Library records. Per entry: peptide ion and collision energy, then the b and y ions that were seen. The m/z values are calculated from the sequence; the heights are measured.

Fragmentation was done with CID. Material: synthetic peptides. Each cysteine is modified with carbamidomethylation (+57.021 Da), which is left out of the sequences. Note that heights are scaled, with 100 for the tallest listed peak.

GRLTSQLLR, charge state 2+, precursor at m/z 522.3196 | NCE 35
(175.119, 48%) = y1
(214.130, 21%) = b2
(258.150, 1%) = b5++
(265.176, 3%) = y4++
(288.203, 14%) = y2
(322.180, 2%) = b6++
(327.214, 5%) = b3
(359.216, 1%) = y6++
(378.722, 7%) = b7++
(401.287, 17%) = y3
(415.758, 2%) = y7++
(428.262, 7%) = b4
(435.264, 4%) = b8++
(493.809, 9%) = y8++
(515.294, 4%) = b5
(529.346, 11%) = y4
(616.378, 52%) = y5
(643.352, 34%) = b6
(717.425, 77%) = y6
(756.436, 73%) = b7
(830.509, 100%) = y7
(869.520, 96%) = b8
(986.611, 1%) = y8

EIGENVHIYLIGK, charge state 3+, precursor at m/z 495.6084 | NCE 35
(147.113, 1%) = y1
(159.113, 1%) = y3++
(204.134, 1%) = y2
(243.134, 1%) = b2
(297.186, 1%) = y5++
(300.155, 1%) = b3
(317.218, 1%) = y3
(353.729, 1%) = y6++
(390.188, 1%) = b7++
(422.258, 12%) = y7++
(429.198, 1%) = b4
(430.302, 1%) = y4
(446.730, 1%) = b8++
(471.792, 12%) = y8++
(528.814, 100%) = y9++
(543.241, 1%) = b5
(584.803, 1%) = b10++
(593.335, 7%) = y10++
(593.366, 7%) = y5
(621.846, 89%) = y11++
(641.346, 1%) = b11++
(642.309, 1%) = b6
(669.856, 1%) = b12++
(678.388, 1%) = y12++
(706.450, 1%) = y6
(779.368, 1%) = b7
(843.509, 1%) = y7
(942.577, 1%) = y8
(1055.516, 1%) = b9
(1168.600, 1%) = b10

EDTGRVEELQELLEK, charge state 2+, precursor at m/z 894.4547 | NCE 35
(276.155, 1%) = y2
(346.124, 1%) = b3
(389.239, 3%) = y3
(403.146, 1%) = b4
(436.758, 1%) = y7++
(501.279, 1%) = y8++
(502.324, 6%) = y4
(515.246, 1%) = b9++
(559.247, 2%) = b5
(565.801, 1%) = y9++
(579.275, 1%) = b10++
(615.335, 1%) = y10++
(631.366, 4%) = y5
(643.797, 8%) = b11++
(658.315, 2%) = b6
(693.385, 1%) = y11++
(700.339, 6%) = b12++
(721.896, 1%) = y12++
(756.881, 2%) = b13++
(759.425, 3%) = y6
(772.420, 100%) = y13++
(787.358, 6%) = b7
(821.402, 1%) = b14++
(829.933, 9%) = y14++
(872.509, 9%) = y7
(916.401, 7%) = b8
(1001.551, 6%) = y8
(1029.485, 7%) = b9
(1130.594, 3%) = y9
(1157.543, 8%) = b10
(1229.662, 3%) = y10
(1286.586, 12%) = b11
(1399.670, 11%) = b12
(1442.785, 1%) = y12
(1512.754, 13%) = b13
(1641.797, 9%) = b14
(1658.859, 1%) = y14

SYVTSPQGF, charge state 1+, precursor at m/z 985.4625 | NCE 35
(350.171, 1%) = b3
(351.166, 1%) = y3
(448.219, 100%) = y4
(535.251, 17%) = y5
(538.251, 2%) = b5
(635.304, 1%) = b6
(636.299, 16%) = y6
(735.367, 13%) = y7
(763.362, 7%) = b7
(820.384, 13%) = b8
(898.430, 1%) = y8

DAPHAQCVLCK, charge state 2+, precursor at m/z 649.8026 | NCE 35
(187.071, 1%) = b2
(246.614, 1%) = b5++
(284.124, 1%) = b3
(307.143, 6%) = y2
(310.643, 1%) = b6++
(340.167, 1%) = y5++
(390.658, 1%) = b7++
(404.196, 1%) = y6++
(420.228, 4%) = y3
(421.183, 4%) = b4
(439.715, 1%) = y7++
(440.193, 1%) = b8++
(492.220, 3%) = b5
(496.735, 1%) = b9++
(508.244, 14%) = y8++
(519.296, 2%) = y4
(556.771, 100%) = y9++
(576.750, 1%) = b10++
(620.279, 3%) = b6
(679.327, 5%) = y5
(780.309, 1%) = b7
(807.385, 10%) = y6
(878.422, 20%) = y7
(879.378, 13%) = b8
(992.462, 7%) = b9
(1015.481, 6%) = y8
(1112.534, 2%) = y9
(1152.492, 3%) = b10

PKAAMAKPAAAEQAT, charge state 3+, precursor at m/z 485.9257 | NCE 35
(191.103, 2%) = y2
(226.155, 7%) = b2
(250.138, 1%) = b5++
(285.657, 1%) = b6++
(297.192, 1%) = b3
(319.161, 1%) = y3
(349.705, 6%) = b7++
(368.229, 1%) = b4
(398.231, 1%) = b8++
(433.749, 2%) = b9++
(443.735, 1%) = y9++
(469.268, 3%) = b10++
(479.254, 1%) = y10++
(499.270, 1%) = b5
(504.787, 3%) = b11++
(519.241, 1%) = y5
(569.308, 10%) = b12++
(570.307, 5%) = b6
(580.292, 1%) = y12++
(590.278, 1%) = y6
(615.811, 1%) = y13++
(633.337, 22%) = b13++
(661.315, 4%) = y7
(668.856, 100%) = b14++
(698.402, 6%) = b7
(758.368, 1%) = y8
(795.455, 1%) = b8
(866.492, 1%) = b9
(886.463, 1%) = y9
(937.529, 1%) = b10
(1088.541, 1%) = y11
(1137.609, 1%) = b12

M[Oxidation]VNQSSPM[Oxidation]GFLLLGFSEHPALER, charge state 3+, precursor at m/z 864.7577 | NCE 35
(247.111, 2%) = b2
(293.171, 1%) = y5++
(304.162, 2%) = y2
(361.154, 5%) = b3
(417.246, 2%) = y3
(426.222, 3%) = y7++
(469.738, 4%) = y8++
(488.283, 4%) = y4
(489.213, 9%) = b4
(543.272, 4%) = y9++
(571.783, 9%) = y10++
(576.245, 9%) = b5
(585.336, 14%) = y5
(628.325, 13%) = y11++
(663.277, 7%) = b6
(684.867, 5%) = y12++
(722.394, 9%) = y6
(741.409, 8%) = y13++
(760.329, 3%) = b7
(814.943, 6%) = y14++
(843.454, 63%) = y15++
(851.437, 7%) = y7
(907.365, 3%) = b8
(938.469, 6%) = y8
(965.498, 78%) = y17++
(1004.469, 7%) = b18++
(1009.014, 74%) = y18++
(1052.530, 80%) = y19++
(1052.995, 80%) = b19++
(1085.537, 8%) = y9
(1088.514, 4%) = b20++
(1111.455, 7%) = b10
(1116.560, 30%) = y20++
(1142.559, 14%) = y10
(1145.056, 6%) = b21++
(1173.581, 100%) = y21++
(1209.577, 5%) = b22++
(1224.539, 4%) = b11
(1255.643, 5%) = y11
(1337.623, 2%) = b12
(1368.727, 2%) = y12
(1450.707, 2%) = b13
(1481.811, 1%) = y13
(1507.728, 1%) = b14
(1654.797, 1%) = b15
(1870.871, 1%) = b17
(1929.989, 1%) = y17

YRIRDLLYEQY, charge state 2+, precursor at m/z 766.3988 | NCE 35
(310.140, 6%) = y2
(320.172, 5%) = b2
(352.696, 13%) = b5++
(409.238, 3%) = b6++
(433.256, 3%) = b3
(439.182, 2%) = y3
(465.780, 7%) = b7++
(547.311, 23%) = b8++
(550.275, 1%) = y8++
(589.357, 10%) = b4
(602.246, 7%) = y4
(611.833, 78%) = b9++
(675.862, 28%) = b10++
(684.867, 100%) = y10++
(704.384, 43%) = b5
(715.330, 2%) = y5
(817.468, 3%) = b6
(828.414, 13%) = y6
(930.552, 3%) = b7
(943.441, 1%) = y7
(1093.615, 2%) = b8
(1099.542, 2%) = y8
(1212.626, 7%) = y9
(1222.658, 2%) = b9
(1368.727, 1%) = y10